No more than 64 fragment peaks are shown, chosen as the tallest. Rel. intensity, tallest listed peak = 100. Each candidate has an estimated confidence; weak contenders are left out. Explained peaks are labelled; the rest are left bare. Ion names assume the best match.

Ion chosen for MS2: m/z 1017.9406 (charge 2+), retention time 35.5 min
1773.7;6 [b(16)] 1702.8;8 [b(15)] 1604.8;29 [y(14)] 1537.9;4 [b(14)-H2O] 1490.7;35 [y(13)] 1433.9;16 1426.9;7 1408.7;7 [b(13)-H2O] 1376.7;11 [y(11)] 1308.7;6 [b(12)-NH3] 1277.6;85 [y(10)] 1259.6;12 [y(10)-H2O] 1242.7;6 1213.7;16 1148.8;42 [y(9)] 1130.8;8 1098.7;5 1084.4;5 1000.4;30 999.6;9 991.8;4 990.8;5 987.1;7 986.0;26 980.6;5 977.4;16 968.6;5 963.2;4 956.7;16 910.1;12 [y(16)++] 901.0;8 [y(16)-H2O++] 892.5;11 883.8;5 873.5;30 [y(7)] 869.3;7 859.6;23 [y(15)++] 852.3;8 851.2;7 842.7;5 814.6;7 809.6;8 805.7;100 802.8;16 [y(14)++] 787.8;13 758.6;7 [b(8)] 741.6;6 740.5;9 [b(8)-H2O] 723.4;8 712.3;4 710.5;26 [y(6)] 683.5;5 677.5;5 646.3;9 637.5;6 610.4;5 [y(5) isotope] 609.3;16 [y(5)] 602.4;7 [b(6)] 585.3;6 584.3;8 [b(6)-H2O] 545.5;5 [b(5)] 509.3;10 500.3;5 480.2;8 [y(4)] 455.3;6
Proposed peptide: DTTLNGGVEQM[Oxidation]YTEM[Oxidation]ASR
Confidence: firm, 99%
Modified residues: oxidation on M11 and oxidation on M15
Elemental formula: C81H131N23O34S2
Precursor error: -0.2 ppm
Measured neutral mass: 2033.867 Da
Residues the ladder does not order: D1-T2, Q10-M11, S17-R18

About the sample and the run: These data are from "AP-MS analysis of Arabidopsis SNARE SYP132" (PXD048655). Derived from Arabidopsis thaliana. The sample: material: plasma membrane fraction, GFP-trap co-immunoprecipitate. The protease here was trypsin. Acquisition details: instrument LTQ Orbitrap Elite, fragmentation CID. Fragment tolerance: 0.5 m/z.